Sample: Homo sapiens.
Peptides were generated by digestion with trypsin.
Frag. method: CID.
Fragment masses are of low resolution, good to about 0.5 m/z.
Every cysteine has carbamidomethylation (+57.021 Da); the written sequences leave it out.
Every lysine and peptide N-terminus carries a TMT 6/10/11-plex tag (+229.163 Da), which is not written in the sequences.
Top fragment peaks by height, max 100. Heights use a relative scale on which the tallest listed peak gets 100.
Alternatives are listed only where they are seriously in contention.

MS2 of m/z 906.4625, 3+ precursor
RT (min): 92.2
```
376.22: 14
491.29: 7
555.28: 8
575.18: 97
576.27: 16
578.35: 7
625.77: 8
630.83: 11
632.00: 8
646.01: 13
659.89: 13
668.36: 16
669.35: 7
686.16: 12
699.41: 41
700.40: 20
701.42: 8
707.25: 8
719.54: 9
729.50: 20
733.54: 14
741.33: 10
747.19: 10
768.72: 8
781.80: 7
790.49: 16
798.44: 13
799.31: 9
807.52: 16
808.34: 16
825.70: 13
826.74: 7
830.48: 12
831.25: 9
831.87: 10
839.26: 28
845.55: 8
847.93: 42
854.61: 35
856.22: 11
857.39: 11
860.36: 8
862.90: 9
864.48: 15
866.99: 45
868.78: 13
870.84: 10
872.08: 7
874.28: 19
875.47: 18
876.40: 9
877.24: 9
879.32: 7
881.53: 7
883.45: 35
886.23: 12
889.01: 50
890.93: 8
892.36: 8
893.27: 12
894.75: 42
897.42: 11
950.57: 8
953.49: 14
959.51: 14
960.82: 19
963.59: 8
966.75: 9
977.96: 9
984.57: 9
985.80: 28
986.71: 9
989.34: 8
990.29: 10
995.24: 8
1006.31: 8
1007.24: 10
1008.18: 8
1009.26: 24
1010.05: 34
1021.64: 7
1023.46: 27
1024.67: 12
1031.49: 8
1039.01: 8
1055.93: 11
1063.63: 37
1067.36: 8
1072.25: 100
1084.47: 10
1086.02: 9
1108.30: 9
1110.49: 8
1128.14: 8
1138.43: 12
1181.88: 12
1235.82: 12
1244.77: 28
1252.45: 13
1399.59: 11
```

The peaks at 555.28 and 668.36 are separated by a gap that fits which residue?
They sit 113.08 apart, and that matches leucine or isoleucine (L/I) (residue mass 113.08).

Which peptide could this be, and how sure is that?
1. IVLLWVNNHFNDFEGDPAMTR 99%

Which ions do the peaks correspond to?
575.18,y_5
747.19,y_7
1023.46,y_9
1252.45,y_11
1399.59,y_12
768.72,y_13^2
555.28,b_3
668.36,b_4
854.61,b_5
953.49,b_6
1181.88,b_8
659.89,b_9^2
733.54,b_10^2
790.49,b_11^2
847.93,b_12^2
1072.25,b_16^2
1138.43,y_10 or y_19^2
576.27,y_5 M+1
669.35,b_4 M+1

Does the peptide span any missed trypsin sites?
None.

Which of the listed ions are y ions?
y5, y7, y9, y11, y12 and y13.

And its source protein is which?
Rap guanine nucleotide exchange factor 6 (RAPGEF6, Q8TEU7), residues 477 to 497.

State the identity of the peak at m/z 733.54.
m/z 733.54 is due to b_10^2, that is, the first 10 residues (IVLLWVNNHF), charge 2+.